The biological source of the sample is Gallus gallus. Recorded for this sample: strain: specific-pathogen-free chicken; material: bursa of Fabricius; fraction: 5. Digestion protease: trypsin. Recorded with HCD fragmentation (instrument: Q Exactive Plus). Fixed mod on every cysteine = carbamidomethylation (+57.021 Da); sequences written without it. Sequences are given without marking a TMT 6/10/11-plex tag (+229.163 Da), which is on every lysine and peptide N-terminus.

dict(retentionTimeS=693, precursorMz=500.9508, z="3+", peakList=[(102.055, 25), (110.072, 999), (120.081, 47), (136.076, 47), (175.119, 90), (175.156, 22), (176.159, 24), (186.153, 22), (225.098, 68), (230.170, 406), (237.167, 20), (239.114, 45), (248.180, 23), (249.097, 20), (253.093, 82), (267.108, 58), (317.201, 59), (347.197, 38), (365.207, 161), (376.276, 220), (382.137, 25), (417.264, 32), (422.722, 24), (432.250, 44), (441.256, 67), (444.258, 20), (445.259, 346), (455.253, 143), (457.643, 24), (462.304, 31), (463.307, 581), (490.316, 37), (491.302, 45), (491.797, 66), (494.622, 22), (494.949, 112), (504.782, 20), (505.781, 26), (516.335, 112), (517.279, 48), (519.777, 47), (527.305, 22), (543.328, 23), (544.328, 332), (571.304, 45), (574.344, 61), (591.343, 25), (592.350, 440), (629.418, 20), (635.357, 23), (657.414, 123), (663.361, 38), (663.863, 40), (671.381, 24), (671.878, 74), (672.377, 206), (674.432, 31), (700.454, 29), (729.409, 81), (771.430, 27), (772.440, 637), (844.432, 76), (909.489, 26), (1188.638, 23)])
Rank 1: SQVLDHESK
Estimated confidence: 99%
Modified residues: only the fixed ones
Elemental formula: C59[13C]8H111N15[15N]2O21
Cleavages seen: 8 of 8
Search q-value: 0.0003
Neutral mass: 1499.831 Da
Order taken from the database: none
Labelled peaks:
  376.276 y1 +K
  463.307 y2 +S
  592.350 y3 +E
  729.409 y4 +H
  365.207 y4^2
  844.432 y5 +D
  422.722 y5^2
  317.201 b1 +S
  445.259 b2 +Q
  544.328 b3 +V
  657.414 b4 +L
  772.440 b5 +D
  455.253 b6^2 +H
  519.777 b7^2 +E
  574.344 y3-H2O
  527.305 b3-NH3
  417.264 a2
  516.335 a3
  629.418 a4
  494.949 parent-H2O^3
  225.098 internal DH-CO
  239.114 internal HE-CO
  249.097 internal HE-H2O
  253.093 internal DH
  267.108 internal HE
  382.137 internal DHE
  102.055 imm E
  110.072 imm H
  230.170 cleaved tag